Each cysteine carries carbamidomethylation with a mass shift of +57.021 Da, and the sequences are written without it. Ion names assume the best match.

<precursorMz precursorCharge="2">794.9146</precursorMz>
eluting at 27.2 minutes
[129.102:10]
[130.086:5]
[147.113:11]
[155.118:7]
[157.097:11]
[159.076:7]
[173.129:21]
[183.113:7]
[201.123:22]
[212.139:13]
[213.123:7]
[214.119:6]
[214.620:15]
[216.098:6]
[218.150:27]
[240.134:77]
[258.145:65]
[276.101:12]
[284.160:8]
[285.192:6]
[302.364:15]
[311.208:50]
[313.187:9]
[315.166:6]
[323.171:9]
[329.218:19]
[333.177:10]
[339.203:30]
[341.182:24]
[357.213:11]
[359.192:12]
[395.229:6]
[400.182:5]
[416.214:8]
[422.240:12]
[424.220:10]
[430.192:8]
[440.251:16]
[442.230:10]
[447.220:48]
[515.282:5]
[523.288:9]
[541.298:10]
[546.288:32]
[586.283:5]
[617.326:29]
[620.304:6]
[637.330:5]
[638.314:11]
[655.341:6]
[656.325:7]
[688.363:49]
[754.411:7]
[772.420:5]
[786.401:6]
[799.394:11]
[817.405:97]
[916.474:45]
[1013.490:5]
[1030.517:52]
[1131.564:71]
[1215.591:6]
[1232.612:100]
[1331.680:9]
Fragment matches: 147.113 [y1] | 218.150 [y2] | 333.177 [y3] | 447.220 [y4] | 546.288 [y5] | 617.326 [y6] | 688.363 [y7] | 817.405 [y8] | 916.474 [y9] | 1030.517 [y10] | 1131.564 [y11] | 1232.612 [y12] | 1331.680 [y13] | 157.097 [b2] | 258.145 [b3] | 357.213 [b4] | 772.420 [b8] | 130.086 [y1-NH3] | 201.123 [y2-NH3] | 315.166 [y3-H2O] | 430.192 [y4-NH3] | 799.394 [y8-H2O] | 1013.490 [y10-NH3] | 1215.591 [y12-NH3] | 240.134 [b3-H2O] | 339.203 [b4-H2O] | 440.251 [b5-H2O] | 541.298 [b6-H2O] | 655.341 [b7-H2O] | 656.325 [b7-NH3] | 754.411 [b8-H2O] | 129.102 [a2] | 329.218 [a4] | 786.401 [precursor-NH3++] | 159.076 [internal-GT] | 214.119 [internal-NV] | 216.098 [internal-TN] | 359.192 [internal-GTVT] | 400.182 [internal-AVND] | 416.214 [internal-VTTN]
Shortlist:
1) VGTVTTNVEAAVNDAK - 99%
Modified residues: none
Elemental formula: C66H113N19O26
Theoretical neutral mass: 1587.8104 Da
Explained intensity: 77%
Protein: Large ribosomal subunit protein uL1 (rplA, Q5ZYQ3)
Species: Legionella pneumophila
Measured neutral mass: 1587.815 Da

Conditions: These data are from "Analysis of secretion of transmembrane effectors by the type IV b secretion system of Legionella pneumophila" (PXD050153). Sample source (organism): Legionella pneumophila. The digestion used trypsin. Mass spectrometer Q Exactive, fragmentation HCD.